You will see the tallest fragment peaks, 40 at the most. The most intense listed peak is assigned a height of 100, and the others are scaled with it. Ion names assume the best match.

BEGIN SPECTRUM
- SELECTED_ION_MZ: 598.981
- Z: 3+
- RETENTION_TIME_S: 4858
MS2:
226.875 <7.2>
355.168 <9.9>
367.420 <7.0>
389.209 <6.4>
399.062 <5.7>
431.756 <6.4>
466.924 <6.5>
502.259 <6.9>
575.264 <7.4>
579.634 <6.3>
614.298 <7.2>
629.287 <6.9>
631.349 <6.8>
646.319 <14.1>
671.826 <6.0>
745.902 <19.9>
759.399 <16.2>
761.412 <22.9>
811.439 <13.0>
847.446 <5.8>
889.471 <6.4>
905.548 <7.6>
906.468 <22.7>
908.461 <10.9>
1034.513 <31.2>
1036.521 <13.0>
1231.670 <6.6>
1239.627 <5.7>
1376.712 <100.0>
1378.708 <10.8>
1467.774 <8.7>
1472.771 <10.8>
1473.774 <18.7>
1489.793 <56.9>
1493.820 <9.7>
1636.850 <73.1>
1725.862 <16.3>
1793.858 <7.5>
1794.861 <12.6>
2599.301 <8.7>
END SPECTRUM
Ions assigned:
389.209 y3 +QNK
646.319 y5 +EQ
759.399 y6 +L
906.468 y7 +F
1034.513 y8 +Q
631.349 y10²⁺ +KV
1376.712 y11 +D
1489.793 y12 +I
1636.850 y13 +F
761.412 b7
889.471 b8 +Q
1036.521 b9 +F
629.287 y5-NH3
1472.771 y12-NH3
1473.774 y12-NH3 M+1
Sequence: ASFIDKVQFLEQQNK - 0.99
Formula: C81H127N21O25
Calculated mass: 1793.9312 Da
Explained intensity: 65%
Bond coverage: 9 of 14
Species: Homo sapiens
Neutral mass: 1793.921 Da
Peptide ends: one end was not made by the enzyme

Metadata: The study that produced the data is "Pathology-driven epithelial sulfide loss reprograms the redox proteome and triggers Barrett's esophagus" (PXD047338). Organism(s): Homo sapiens. The peptides result from digestion with trypsin. Measured on timsTOF Pro 2.